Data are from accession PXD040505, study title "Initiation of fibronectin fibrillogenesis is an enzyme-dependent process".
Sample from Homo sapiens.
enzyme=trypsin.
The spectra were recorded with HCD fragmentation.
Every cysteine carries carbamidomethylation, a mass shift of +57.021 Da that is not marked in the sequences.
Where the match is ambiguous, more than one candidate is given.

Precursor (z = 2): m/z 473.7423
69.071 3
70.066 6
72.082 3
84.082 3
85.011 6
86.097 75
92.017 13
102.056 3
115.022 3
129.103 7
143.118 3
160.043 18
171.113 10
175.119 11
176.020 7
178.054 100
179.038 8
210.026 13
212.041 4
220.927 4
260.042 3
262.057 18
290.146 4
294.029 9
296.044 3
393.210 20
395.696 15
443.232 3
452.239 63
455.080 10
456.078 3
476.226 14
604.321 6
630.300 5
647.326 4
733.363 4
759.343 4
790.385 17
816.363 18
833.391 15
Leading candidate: IGEK[Carbamyl]WDR (prob. 60%); else [Carbamyl]-IGEKWDR (prob. 30%)
Observed mass: 945.470 Da
Peak assignments for the first candidate: 86.097 = imm L/I | 816.363 = y6-NH3 | 833.391 = y6 | 476.226 = y3 | 175.119 = y1 | 171.113 = b2 | 630.300 = y4-NH3 | 290.146 = y2 | 647.326 = y4 | 759.343 = y5-NH3 | 143.118 = a2 | 102.056 = imm E